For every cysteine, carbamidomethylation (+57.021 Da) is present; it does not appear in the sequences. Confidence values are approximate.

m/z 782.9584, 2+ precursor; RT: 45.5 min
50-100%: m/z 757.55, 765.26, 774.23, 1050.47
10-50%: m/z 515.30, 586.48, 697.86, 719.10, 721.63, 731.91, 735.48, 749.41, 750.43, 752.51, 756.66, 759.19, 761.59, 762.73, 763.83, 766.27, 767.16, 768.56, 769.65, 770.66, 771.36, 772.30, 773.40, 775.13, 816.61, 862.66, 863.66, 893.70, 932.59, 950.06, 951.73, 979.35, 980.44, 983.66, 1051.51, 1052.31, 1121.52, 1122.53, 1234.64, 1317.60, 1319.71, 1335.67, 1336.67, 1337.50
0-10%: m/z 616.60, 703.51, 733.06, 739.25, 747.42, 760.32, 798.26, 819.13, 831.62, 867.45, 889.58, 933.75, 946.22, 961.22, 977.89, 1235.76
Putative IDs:
1. TKTLATSLYNLLAR | firm, 99%
Calculated mass: 1563.8984 Da; Mass error: +2.4 ppm; Share of listed intensity explained: 31%; Cleavages seen: 6 of 13; Neutral mass: 1563.902 Da; Residues whose order the peaks leave open: T1-K2, T6-L8, Y9-L12, A13-R14
Identified fragments:
749.41	y(6)
1050.47	y(9)
1121.52	y(10)
1234.64	y(11)
1335.67	y(12)
515.30	b(5)
1319.71	b(12)
774.23	p-18^2
750.43	y(6) iso1
1051.51	y(9) iso1
1122.53	y(10) iso1
1235.76	y(11) iso1
1336.67	y(12) iso1

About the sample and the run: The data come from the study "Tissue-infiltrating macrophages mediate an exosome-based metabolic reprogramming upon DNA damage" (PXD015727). The sample was sourced from Mus musculus. The peptides come from proteins digested with trypsin. Instrument of acquisition: LTQ Orbitrap. MS2 resolution: low (0.5 m/z tolerance).